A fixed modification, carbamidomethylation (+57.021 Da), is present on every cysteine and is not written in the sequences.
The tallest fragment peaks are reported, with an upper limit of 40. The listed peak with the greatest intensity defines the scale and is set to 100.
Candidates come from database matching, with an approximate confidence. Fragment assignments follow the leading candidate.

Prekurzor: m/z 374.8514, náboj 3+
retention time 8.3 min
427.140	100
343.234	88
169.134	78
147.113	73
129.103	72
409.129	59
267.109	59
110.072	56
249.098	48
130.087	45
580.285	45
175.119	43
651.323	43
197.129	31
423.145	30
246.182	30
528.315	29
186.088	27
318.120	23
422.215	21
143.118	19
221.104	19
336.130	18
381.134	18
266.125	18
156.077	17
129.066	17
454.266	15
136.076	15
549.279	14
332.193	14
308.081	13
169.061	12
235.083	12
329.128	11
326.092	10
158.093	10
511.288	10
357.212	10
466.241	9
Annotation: y1 +K (147.113) | y2 +V (246.182) | y3 +P (343.234) | y5 +GQ (528.315) | b2 +EH (267.109) | b3 +C (427.140) | y1-H2O (129.103) | y1-NH3 (130.087) | y4-NH3 (454.266) | y5-NH3 (511.288) | b2-H2O (249.098) | b3-H2O (409.129) | int(AG) (129.066) | int(GQ-CO) (158.093) | int(PV-CO) (169.134) | int(GQ) (186.088) | int(PV) (197.129) | int(CPA) (329.128) | imm(H) (110.072)
Peptide: EHCPAGQPVK 99%
Mods: only the fixed ones
Matched intensity: 67%
From protein: Pre-mRNA-processing-splicing factor 8 (Prpf8, Q99PV0)
Residues: 433-442
Organism: Mus musculus
Order taken from the database: E1-H2, P4-A5, G6-Q7

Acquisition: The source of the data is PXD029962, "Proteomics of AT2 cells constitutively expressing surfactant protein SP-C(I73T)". Source species: Mus musculus. Sample conditions: strain: C57BL/6J; material: isolated lung alveolar type 2 cells; genotype: wild type (WT/CreERT). The sample was digested using trypsin. Setup: Q Exactive HF, HCD.